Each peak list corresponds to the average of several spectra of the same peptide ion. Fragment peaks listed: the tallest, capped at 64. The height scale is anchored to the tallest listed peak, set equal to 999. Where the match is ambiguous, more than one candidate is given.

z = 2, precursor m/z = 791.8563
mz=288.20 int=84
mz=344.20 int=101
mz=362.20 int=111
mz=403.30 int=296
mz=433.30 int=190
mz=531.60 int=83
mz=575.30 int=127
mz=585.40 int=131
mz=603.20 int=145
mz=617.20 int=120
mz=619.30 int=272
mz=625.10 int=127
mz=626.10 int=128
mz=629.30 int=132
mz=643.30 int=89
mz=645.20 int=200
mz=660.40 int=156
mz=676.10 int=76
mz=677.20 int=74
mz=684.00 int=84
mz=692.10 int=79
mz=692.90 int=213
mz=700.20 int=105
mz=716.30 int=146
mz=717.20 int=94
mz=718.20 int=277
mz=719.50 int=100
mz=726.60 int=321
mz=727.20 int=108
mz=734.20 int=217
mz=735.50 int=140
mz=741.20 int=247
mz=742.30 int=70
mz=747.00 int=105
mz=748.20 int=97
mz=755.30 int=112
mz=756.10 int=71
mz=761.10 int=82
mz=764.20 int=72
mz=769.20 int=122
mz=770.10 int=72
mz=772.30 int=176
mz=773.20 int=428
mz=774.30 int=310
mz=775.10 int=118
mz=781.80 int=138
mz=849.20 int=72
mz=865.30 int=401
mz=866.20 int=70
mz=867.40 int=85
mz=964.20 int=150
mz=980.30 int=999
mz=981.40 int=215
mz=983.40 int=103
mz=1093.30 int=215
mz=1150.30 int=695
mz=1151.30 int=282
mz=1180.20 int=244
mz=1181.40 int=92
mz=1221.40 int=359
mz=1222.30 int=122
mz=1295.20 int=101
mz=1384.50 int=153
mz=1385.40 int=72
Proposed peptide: TPYAGIDMDTDDRI, confident
Molecular formula: C66H103N17O26S; Explained intensity: 63%; From protein: Putative xanthine/uracil permease C887.17 (SPBC887.17, O94300); Protein's organism: Schizosaccharomyces pombe
Peak annotations: 288.20 y2, 344.20 b3-H2O, 362.20 b3, 403.30 y3, 433.30 y7²⁺ or b4, 575.30 a6, 603.20 b6, 619.30 y5, 692.90 y12²⁺, 700.20 b7-H2O, 716.30 y6-H2O, 718.20 b7, 726.60 b13²⁺, 734.20 y6, 741.20 y13²⁺, 849.20 b8, 865.30 y7, 866.20 y7 isotope, 964.20 b9, 980.30 y8, 981.40 y8 isotope, 1093.30 y9, 1150.30 y10, 1151.30 y10 isotope, 1180.20 b11, 1221.40 y11, 1222.30 y11 isotope, 1295.20 b12, 1384.50 y12, 1385.40 y12 isotope

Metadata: The sample was prepared from Schizosaccharomyces pombe. How were the ions fragmented? By CID. Fragment masses are of low resolution, good to about 0.5 m/z.